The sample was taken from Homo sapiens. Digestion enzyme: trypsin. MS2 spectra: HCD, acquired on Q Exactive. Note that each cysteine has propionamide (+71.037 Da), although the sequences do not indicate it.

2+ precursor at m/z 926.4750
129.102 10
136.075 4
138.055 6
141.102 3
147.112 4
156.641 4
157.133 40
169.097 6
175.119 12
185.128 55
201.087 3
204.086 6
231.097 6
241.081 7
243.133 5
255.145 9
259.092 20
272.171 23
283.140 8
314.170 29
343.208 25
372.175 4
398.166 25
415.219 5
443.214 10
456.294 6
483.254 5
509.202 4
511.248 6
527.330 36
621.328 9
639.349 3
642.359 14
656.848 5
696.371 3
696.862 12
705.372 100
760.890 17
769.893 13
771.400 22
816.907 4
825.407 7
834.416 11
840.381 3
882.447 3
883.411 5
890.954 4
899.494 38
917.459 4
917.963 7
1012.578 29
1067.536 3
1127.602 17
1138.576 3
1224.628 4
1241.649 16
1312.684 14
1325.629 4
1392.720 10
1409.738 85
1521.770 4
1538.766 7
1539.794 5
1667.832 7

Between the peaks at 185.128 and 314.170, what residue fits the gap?
A difference of 129.042 is observed; it matches glutamate (E), residue mass 129.043.

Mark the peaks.
175.119 = y1, 272.171 = y2, 343.208 = y3, 456.294 = y4, 527.330 = y5, 642.359 = y6, 771.400 = y7, 899.494 = y8, 1012.578 = y9, 1127.602 = y10, 1241.649 = y11, 621.328 = y11++, 1312.684 = y12, 656.848 = y12++, 1409.738 = y13, 705.372 = y13++, 769.893 = y14++, 1667.832 = y15, 834.416 = y15++, 890.954 = y16++, 185.128 = b2, 314.170 = b3, 443.214 = b4, 1325.629 = b12, 255.145 = y2-NH3, 1224.628 = y11-NH3, 1392.720 = y13-NH3, 696.371 = y13-H2O++, 696.862 = y13-NH3++, 760.890 = y14-H2O++, 825.407 = y15-H2O++, 882.447 = y16-NH3++, 157.133 = a2, 415.219 = a4, 917.963 = parent-NH3++, 141.102 = PA-CO internal, 169.097 = PA internal, 231.097 = EE-CO internal, 241.081 = EE-H2O internal, 243.133 = LE internal, 259.092 = EE internal, 283.140 = PAN internal, 372.175 = LEE internal, 398.166 = PAND internal, 511.248 = PANDI internal, 639.349 = PANDIK internal

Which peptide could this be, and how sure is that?
ALEEPANDIKEDAIAPR
Confidence: 99%

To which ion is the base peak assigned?
The signal at m/z 705.372 is annotated y13++: the last 13 residues (PANDIKEDAIAPR), charge 2+.

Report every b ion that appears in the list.
b2, b3, b4 and b12.

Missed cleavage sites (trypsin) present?
Yes; the enzyme missed 1, after K10.

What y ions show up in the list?
y1, y2, y3, y4, y5, y6, y7, y8, y9, y10, y11, y12, y13, y14, y15 and y16.